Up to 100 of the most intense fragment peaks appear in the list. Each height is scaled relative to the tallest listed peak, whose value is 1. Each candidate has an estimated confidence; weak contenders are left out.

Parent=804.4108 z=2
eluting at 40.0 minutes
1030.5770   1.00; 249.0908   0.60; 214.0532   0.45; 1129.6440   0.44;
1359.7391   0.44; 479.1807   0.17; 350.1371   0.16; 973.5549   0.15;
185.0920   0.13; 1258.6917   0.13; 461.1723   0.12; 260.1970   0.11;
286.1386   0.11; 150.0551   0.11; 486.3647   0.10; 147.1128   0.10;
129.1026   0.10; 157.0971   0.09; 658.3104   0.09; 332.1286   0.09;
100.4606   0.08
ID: TM(ox)TEVGGSVEDLILK
Probability correct: 0.99
Modified residues: oxidation on M2; Matched intensity: 85%; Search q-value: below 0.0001; Order taken from the database: T1-M2, G7-D11
Labelled peaks: 129.1026 y1-H2O; 147.1128 y1; 157.0971 internal-VG; 185.0920 b2-CH4SO; 249.0908 b2; 260.1970 y2; 286.1386 b3-CH4SO; 332.1286 b3-H2O; 350.1371 b3; 461.1723 b4-H2O; 479.1807 b4; 486.3647 y4; 973.5549 y9; 1030.5770 y10; 1129.6440 y11; 1258.6917 y12; 1359.7391 y13

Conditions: Material from Mus musculus was analysed. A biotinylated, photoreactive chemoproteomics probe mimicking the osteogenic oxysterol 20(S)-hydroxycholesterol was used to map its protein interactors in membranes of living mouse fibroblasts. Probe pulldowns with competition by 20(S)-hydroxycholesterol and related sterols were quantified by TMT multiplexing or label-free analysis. Sample details: strain: NIH3T3; material: cell lysate; extract: biotinylated 20(S)-hydroxycholesterol probe pulldown. Digestion of the proteins employed trypsin. The fragments were produced by HCD.